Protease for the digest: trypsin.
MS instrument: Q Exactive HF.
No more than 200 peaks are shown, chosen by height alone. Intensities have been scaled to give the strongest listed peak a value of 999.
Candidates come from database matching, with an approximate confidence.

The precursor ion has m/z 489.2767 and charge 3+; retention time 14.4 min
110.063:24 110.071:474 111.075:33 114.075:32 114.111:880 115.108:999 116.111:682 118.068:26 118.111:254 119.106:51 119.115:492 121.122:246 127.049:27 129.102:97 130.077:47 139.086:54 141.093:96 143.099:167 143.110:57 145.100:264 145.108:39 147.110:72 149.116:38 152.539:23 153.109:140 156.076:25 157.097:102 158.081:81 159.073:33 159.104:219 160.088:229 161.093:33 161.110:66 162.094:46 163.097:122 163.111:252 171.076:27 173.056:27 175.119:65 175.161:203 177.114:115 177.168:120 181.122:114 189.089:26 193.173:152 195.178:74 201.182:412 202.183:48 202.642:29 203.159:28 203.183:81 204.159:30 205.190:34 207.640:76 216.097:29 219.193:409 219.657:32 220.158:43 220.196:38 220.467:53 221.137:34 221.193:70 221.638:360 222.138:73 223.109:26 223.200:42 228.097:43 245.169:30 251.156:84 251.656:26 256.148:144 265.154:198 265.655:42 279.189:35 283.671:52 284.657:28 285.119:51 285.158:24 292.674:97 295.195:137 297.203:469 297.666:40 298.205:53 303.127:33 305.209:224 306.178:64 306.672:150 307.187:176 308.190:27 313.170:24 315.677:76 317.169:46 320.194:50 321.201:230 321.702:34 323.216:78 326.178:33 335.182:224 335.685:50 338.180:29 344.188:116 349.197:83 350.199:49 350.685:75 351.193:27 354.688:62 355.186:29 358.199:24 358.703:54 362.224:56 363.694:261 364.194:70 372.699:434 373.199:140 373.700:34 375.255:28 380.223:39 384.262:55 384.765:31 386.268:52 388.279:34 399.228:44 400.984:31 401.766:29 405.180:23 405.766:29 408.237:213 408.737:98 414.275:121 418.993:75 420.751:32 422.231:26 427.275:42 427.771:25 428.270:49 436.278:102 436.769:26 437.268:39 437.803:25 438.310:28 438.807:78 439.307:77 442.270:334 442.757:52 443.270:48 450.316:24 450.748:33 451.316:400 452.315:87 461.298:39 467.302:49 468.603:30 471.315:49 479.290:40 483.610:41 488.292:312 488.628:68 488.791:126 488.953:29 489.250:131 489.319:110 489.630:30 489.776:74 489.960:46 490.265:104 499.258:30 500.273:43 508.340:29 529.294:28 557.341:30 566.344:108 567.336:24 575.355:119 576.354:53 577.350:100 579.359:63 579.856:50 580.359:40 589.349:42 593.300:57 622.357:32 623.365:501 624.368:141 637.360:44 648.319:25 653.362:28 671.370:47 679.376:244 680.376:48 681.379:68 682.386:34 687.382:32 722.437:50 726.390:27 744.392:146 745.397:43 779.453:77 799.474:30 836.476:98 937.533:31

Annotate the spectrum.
{"110.071": "imm H", "111.075": "imm H iso1", "114.111": "reporter ion", "115.108": "reporter ion", "116.111": "reporter ion", "118.111": "reporter ion", "119.106": "reporter ion", "119.115": "reporter ion", "121.122": "reporter ion", "216.097": "internal-TGG", "221.638": "b1(2+)", "222.138": "b1(2+) iso1", "256.148": "b2-18(2+)", "265.154": "b2(2+)", "265.655": "b2(2+) iso1", "283.671": "y2(2+)", "303.127": "internal-STGG", "305.209": "tag ion", "306.672": "b3-18(2+)", "315.677": "b3(2+)", "335.182": "b4-18(2+)", "335.685": "b4-18(2+) iso1", "344.188": "b4(2+)", "363.694": "b5-18(2+)", "364.194": "b5-18(2+) iso1", "372.699": "b5(2+)", "373.199": "b5(2+) iso1", "373.700": "b5(2+) iso2", "414.275": "a1", "422.231": "b6(2+)", "442.270": "b1", "443.270": "b1 iso1", "450.748": "b7(2+)", "451.316": "y1", "452.315": "y1 iso1", "566.344": "y2", "623.365": "y3", "624.368": "y3 iso1", "722.437": "y4", "744.392": "b5", "745.397": "b5 iso1", "779.453": "y5", "836.476": "y6"}

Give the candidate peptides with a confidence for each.
(itraq8)-HSTGGVGDK(itraq8)
Est. probability: 99%